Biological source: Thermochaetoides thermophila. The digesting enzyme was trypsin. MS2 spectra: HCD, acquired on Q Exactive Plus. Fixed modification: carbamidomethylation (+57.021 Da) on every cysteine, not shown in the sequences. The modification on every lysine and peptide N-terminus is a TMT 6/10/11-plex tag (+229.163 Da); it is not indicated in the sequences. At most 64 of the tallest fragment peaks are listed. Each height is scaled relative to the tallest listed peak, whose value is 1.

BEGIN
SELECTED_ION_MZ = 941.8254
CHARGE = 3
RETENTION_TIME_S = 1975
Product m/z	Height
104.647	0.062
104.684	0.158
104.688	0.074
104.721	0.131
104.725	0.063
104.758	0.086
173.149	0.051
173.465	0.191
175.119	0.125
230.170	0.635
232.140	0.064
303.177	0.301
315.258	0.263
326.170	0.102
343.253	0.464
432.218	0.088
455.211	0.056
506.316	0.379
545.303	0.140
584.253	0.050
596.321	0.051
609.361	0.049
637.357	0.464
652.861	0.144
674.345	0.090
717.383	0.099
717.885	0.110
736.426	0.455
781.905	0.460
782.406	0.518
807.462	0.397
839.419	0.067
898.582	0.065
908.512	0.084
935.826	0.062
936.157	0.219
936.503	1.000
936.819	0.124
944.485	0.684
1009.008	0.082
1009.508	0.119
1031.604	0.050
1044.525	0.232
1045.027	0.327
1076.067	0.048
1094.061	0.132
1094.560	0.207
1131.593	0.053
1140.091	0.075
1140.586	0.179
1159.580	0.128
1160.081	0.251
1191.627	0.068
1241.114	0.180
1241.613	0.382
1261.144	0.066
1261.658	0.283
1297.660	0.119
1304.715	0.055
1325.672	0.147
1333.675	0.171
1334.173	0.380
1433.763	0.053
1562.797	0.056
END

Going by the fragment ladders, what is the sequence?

At charge 3+, a precursor m/z of 941.8254 gives a neutral mass of 2822.454 Da.

y series read C-terminus first; origin at water plus a proton (19.018):
y1 175.119: +156.101 = R
y2 232.140: +57.021 = G
y3 303.177: +71.037 = A
y4 432.218: +129.041 = E
y5 545.303: +113.085 = L/I
y6 674.345: +129.042 = E
y7 1031.604: +357.259 = K(+229.16)
y8 1191.627: +160.023 = C(+57.02)
y9 1304.715: +113.088 = L/I
y10 1433.763: +129.048 = E
y11 1562.797: +129.034 = E
The last y ion falls 1260.66 short of MH+, which corresponds to unidentified residues

Beginning at a proton (1.007), read the b ions from the N-terminus:
b1 343.253: +342.246 = L/I with the terminal +229.16
b2 506.316: +163.063 = Y
b3 637.357: +131.041 = M
b4 736.426: +99.069 = V
b5 807.462: +71.036 = A
b6 936.503: +129.041 = E
b ion 1261.658: +325.155 = unidentified residues

Sequence with mass gaps: LYMVAE(325.155 Da)EELCKELEAGR. Leu and Ile weigh the same, so both are written L.

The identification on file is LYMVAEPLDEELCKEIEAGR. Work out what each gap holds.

325.155 = PLD (calculated 325.164)
Calculated mass 2822.460 Da; observed 2822.454 Da.

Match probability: 99%
Assignments: y1 175.12; tag ion 230.17; y2 232.14; y3 303.18; a1 315.26; internal PLD 326.17; b1 343.25; y4 432.22; internal EPLD 455.21; b2 506.32; y5 545.30; internal PLDEE 584.25; y8++ 596.32; a3 609.36; b3 637.36; y9++ 652.86; y6 674.35; y10++ 717.38; y10++ 13C 717.89; b4 736.43; y11++ 781.91; y11++ 13C 782.41; b5 807.46; y12++ 839.42; a6 908.51; p-H2O+++ 935.83; p-NH3+++ 936.16; b6 936.50; y14++ 944.49; y15++ 1009.01; y15++ 13C 1009.51; y7 1031.60; y16++ 1044.53; y16++ 13C 1045.03; y17++ 1094.06; y17++ 13C 1094.56; b15++ 1140.09; b15++ 13C 1140.59; y18++ 1159.58; y18++ 13C 1160.08; y8 1191.63; y19++ 1241.11; y19++ 13C 1241.61; b17++ 1261.14; b9 1261.66; y9 1304.72; y10 1433.76; y11 1562.80